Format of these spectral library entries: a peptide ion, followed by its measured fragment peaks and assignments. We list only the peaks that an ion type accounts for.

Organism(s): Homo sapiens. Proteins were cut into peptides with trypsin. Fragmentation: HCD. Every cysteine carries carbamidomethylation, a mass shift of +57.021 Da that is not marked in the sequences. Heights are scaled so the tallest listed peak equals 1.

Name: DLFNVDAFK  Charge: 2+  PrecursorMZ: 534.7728
<peaks>
1) 120.081 0.57 immonium F
2) 129.102 0.20 y1-H2O
3) 130.086 0.07 y1-NH3
4) 147.113 0.13 y1
5) 201.123 1.00 a2
6) 214.119 0.03 int(NV)
7) 229.118 0.23 b2
8) 262.117 0.08 int(FN)
9) 286.139 0.04 int(VDA)
10) 294.181 0.09 y2
11) 329.144 0.02 int(NVD)
12) 365.218 0.09 y3
13) 400.182 0.04 int(NVDA)
14) 480.245 0.10 y4
15) 579.314 0.11 y5
16) 676.329 0.04 y6-NH3
17) 693.356 0.20 y6
18) 840.424 0.30 y7
</peaks>
Certainty: 0.99